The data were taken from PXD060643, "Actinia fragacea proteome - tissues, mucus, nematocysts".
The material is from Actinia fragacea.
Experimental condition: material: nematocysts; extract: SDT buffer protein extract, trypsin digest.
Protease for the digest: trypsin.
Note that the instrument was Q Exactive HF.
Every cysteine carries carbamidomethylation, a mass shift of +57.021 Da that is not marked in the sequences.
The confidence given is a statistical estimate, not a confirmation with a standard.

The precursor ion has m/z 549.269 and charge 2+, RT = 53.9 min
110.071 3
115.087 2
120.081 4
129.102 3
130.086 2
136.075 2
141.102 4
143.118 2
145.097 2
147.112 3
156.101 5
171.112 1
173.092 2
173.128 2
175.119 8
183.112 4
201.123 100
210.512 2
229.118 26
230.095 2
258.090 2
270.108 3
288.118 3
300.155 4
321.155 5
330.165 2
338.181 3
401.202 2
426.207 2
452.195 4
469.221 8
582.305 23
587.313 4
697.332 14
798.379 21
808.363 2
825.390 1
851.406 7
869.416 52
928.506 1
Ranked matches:
* DIATDIMYR, very strong, 99%
PTMs: none
Elemental formula: C47H76N12O16S
Intensity explained: 86%
Bonds covered: 7 of 8
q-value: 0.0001
Measured neutral mass: 1096.523 Da
Order not fixed by the main ion series: D1-I2
Peak identities: y1 = 175.12; y2 = 338.18; y3 = 469.22; y4 = 582.31; y5 = 697.33; y6 = 798.38; y7 = 869.42; b2 = 229.12; b3 = 300.16; b4 = 401.20; y2-NH3 = 321.16; y3-NH3 = 452.20; y7-H2O = 851.41; y7-H2O(2+) = 426.21; a2 = 201.12; int AT-CO = 145.10; int AT = 173.09; int ATD-H2O = 270.11; int ATD = 288.12; int TDI = 330.17; imm(Y) = 136.08